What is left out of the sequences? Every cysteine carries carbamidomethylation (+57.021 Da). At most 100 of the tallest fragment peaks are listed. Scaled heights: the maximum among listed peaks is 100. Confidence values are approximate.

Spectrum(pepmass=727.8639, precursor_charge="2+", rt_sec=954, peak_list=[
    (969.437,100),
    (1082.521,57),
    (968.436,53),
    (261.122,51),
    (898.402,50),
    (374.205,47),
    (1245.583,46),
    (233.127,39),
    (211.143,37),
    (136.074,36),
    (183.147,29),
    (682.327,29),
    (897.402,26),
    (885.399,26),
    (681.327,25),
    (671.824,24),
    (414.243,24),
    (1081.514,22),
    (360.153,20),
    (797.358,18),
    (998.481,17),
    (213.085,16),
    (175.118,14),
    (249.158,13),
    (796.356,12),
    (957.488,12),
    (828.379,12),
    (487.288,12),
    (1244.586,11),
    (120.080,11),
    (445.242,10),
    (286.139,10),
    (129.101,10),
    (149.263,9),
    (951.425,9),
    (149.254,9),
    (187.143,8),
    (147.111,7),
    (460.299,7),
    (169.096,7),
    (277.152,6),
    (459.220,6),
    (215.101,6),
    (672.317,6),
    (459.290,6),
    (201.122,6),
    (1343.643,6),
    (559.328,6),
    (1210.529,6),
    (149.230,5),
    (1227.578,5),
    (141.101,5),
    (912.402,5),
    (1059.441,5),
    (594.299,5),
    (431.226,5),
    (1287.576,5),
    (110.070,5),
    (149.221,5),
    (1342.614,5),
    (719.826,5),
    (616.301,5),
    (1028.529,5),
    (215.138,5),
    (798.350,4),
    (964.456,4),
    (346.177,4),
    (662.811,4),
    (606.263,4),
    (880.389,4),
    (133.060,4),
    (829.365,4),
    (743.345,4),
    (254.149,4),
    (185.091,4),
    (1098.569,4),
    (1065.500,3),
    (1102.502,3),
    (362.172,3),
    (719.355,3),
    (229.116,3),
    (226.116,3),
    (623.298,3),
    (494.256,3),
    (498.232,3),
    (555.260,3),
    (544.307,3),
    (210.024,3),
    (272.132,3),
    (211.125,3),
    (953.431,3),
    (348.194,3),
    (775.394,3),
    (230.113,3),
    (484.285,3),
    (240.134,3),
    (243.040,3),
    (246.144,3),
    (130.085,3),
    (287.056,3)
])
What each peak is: y1+ = 175.118, y3+ = 346.177, y5+ = 594.299, y6+ = 681.327, y7+ = 796.356, y8+ = 897.402, y9+ = 968.436, y10+ = 1081.514, y11+ = 1244.586, b2+ = 211.143, b3+ = 374.205, b4+ = 487.288, y2-NH3+ = 272.132, y12-NH3++ = 662.811, a2+ = 183.147, a4+ = 459.290, p-NH3++ = 719.355, internal PYIA = 445.242, immonium F = 120.080, immonium Y = 136.074
Ranked matches:
#1 LPYIATDSTFGNR (prob. 0.99)
Mods: none | Mass error: -4.7 ppm | Intensity explained: 30% | Bonds covered: 9 of 12 | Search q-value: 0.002 | Measured neutral mass: 1453.713 Da | Peptide ends: one end was not made by the enzyme

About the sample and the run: Source species: Methanococcus maripaludis. The sample: material: Strep-Tactin affinity-purified protein complexes. Protein cleavage by trypsin. Measurements were performed with Orbitrap Fusion Lumos as the instrument.